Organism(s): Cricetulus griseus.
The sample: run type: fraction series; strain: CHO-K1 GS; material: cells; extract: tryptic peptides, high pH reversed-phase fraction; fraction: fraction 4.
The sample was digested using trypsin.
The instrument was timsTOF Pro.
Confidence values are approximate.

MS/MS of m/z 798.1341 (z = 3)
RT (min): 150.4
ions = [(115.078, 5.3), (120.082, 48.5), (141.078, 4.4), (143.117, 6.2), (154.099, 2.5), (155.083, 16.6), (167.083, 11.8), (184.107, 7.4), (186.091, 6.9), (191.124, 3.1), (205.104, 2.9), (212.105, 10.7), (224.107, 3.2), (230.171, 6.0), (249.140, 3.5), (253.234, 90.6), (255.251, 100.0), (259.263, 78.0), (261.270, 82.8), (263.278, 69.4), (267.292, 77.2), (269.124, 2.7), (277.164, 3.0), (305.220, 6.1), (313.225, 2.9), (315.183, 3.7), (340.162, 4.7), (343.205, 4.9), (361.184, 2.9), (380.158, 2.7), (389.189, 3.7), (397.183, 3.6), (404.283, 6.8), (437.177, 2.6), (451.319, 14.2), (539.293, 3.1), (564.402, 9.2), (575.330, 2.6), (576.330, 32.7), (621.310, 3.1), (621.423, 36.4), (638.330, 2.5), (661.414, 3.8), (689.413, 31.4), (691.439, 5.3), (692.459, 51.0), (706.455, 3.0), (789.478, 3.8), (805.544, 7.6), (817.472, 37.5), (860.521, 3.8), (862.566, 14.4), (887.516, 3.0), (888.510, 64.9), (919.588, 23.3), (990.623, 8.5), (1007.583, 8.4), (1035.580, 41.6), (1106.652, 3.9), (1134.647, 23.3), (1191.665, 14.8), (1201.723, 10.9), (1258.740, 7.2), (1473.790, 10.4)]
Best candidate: [TMTpro]-VGDLQAFVGPNAGGIAGLK[TMTpro] (prob. 99%)
Modified residues: a TMTpro tag on the N-terminus and a TMTpro tag on K19; Monoisotopic mass: 2391.3771 Da; Error: +1.4 ppm; Bond coverage: 16 of 18; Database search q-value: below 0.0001
Fragment assignments: [(120.08, "immonium F"), (155.08, "int GP"), (269.12, "int GPN"), (340.16, "int GPNA"), (397.18, "int PNAGG"), (404.28, "b1"), (451.32, "y1"), (564.40, "y2"), (576.33, "b3"), (621.42, "y3"), (661.41, "a4"), (689.41, "b4"), (692.46, "y4"), (789.48, "a5"), (805.54, "y5"), (817.47, "b5"), (862.57, "y6"), (888.51, "b6"), (919.59, "y7"), (990.62, "y8"), (1007.58, "a7"), (1035.58, "b7"), (1106.65, "a8"), (1134.65, "b8"), (1191.67, "b9"), (1201.72, "y10"), (1258.74, "y11"), (1473.79, "b12")]